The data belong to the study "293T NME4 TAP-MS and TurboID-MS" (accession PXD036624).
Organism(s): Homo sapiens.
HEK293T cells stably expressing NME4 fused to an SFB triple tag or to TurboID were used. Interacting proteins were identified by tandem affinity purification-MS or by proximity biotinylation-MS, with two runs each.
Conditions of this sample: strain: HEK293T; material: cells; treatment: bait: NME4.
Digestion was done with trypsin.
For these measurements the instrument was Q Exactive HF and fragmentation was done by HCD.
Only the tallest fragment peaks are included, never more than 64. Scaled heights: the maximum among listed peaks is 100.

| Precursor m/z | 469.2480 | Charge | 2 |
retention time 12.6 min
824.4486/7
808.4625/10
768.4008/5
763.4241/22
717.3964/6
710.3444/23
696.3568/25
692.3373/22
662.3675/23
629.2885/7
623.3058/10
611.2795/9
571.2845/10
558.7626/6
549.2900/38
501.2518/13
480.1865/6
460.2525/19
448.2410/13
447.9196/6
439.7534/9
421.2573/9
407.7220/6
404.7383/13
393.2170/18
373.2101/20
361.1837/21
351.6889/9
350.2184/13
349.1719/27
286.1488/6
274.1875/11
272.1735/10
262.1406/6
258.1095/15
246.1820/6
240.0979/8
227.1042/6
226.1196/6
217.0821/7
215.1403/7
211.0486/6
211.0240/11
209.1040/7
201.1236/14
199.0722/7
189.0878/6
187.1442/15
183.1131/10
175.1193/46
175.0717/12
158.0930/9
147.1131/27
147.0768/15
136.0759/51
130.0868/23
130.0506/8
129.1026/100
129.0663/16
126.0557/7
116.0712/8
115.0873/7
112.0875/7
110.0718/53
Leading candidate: SSTITVSDK (prob. 0.99)
Elemental formula: C38H68N10O17
Error: +5.4 ppm
Intensity explained: 35%
Backbone bonds with an ion: 7 of 8
Order not fixed by the main ion series: none
Marked peaks: 147.11 = y1, 262.14 = y2, 349.17 = y3, 448.24 = y4, 549.29 = y5, 662.37 = y6, 763.42 = y7, 175.07 = b2, 129.10 = y1-H2O, 130.09 = y1-NH3, 373.21 = y7-H2O^2, 258.11 = b3-H2O, 147.08 = a2